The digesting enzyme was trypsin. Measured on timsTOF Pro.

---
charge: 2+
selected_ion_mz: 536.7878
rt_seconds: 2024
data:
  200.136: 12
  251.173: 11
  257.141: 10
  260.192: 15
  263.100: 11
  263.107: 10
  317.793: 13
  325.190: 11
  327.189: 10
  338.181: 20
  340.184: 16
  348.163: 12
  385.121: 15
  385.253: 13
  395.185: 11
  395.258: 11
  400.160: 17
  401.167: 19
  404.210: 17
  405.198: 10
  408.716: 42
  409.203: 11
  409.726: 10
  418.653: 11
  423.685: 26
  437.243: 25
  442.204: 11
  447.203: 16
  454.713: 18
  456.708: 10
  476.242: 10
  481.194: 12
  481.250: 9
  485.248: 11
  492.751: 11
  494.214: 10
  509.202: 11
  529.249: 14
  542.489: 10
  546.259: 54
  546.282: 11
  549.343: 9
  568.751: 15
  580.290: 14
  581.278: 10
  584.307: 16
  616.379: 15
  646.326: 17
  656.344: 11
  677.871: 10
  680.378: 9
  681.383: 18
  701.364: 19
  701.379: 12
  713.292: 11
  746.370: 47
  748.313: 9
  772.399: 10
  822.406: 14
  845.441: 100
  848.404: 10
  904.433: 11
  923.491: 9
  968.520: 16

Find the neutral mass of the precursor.
The m/z less the proton mass (1.00728), all multiplied by 2, is 1071.561 Da.

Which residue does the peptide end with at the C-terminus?
K = lysine.

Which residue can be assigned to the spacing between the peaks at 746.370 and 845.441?
The residue mass of valine (V) is 99.068, which matches the gap of 99.071.

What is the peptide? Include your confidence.
  NLVTVHFDK (confidence 95%)

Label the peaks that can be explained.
[(200.136, "a2"), (338.181, "internal-TVH"), (400.160, "internal-HFD"), (409.203, "y3"), (485.248, "internal-TVHF"), (529.249, "y4-NH3"), (546.259, "y4"), (746.370, "y6"), (845.441, "y7")]

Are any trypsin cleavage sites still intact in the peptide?
It has none.

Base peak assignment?
Ion y7 is the peak at m/z 845.441: the last 7 residues (VTVHFDK), charge 1+.

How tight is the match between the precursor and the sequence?
Theoretical m/z = 536.7929, thus error = -9.5 ppm.

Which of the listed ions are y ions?
y3, y4, y6 and y7.